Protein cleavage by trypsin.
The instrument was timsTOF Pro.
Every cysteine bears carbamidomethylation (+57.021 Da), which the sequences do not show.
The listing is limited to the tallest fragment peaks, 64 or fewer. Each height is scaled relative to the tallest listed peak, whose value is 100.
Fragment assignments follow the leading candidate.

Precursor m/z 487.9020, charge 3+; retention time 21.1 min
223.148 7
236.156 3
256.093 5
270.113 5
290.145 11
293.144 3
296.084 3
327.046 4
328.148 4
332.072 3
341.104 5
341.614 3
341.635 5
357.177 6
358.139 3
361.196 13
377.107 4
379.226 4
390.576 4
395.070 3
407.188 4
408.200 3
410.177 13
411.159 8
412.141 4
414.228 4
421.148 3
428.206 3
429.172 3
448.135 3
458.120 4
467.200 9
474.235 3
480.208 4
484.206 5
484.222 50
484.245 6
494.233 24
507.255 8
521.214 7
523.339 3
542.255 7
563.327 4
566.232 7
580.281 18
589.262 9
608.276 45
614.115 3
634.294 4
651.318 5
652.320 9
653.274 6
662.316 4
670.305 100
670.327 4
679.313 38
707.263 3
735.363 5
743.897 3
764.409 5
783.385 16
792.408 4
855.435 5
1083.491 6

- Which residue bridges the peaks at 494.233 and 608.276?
  The separation is 114.043, consistent with asparagine (N) at residue mass 114.043.

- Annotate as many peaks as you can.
  y2 at 290.145 | y4 at 484.222 | y5 at 670.305 | y6 at 783.385 | y9 at 1083.491 | y9++ at 542.255 | b4 at 494.233 | b5 at 608.276 | b6 at 679.313 | y3-NH3 at 410.177 | y4-NH3 at 467.200 | y5-NH3 at 653.274 | b3-H2O at 361.196 | a5 at 580.281 | a6 at 651.318 | IQD internal at 357.177 | QDNA internal at 429.172

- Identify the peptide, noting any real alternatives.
  HIQDNALWGHDR
How sure: 99%